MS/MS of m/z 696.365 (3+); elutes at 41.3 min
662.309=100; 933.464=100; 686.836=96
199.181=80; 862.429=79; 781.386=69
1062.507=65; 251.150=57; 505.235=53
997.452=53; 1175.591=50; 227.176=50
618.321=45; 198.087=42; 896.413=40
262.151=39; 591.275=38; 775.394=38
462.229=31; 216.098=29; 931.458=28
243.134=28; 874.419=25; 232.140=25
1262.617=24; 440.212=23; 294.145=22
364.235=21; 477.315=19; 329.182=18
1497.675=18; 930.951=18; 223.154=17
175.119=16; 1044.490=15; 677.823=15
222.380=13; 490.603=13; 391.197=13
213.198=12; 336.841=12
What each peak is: 175.119 [y(1)], 199.181 [a(2)], 227.176 [b(2)], 262.151 [y(2)], 364.235 [int(ILH)], 391.197 [y(3)], 477.315 [b(4)], 505.235 [y(4)], 618.321 [y(5)], 781.386 [y(6)], 874.419 [y(14) 2+], 896.413 [y(7)], 930.951 [y(15) 2+], 931.458 [y(15) 2+ iso1], 997.452 [y(8)], 1497.675 [y(12)]
Plausible peptides: {"IILHLKDEQTDYLNESR": "99%"}
Calculated mass: 2086.0695 Da; Share of listed intensity explained: 38%; Backbone bonds with an ion: 12 of 16; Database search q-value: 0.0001; Taxon: Aspergillus brasiliensis; Order not fixed by the main ion series: K6-Q9

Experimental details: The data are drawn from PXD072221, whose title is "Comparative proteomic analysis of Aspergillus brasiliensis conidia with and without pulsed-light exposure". Organism(s): Aspergillus brasiliensis CBS 101740. Sample details: strain: CBS 101740; material: conidia; treatment: untreated control; dose: 0 J/cm2. Proteolysis: trypsin. Mass spectrometer: Q Exactive HF.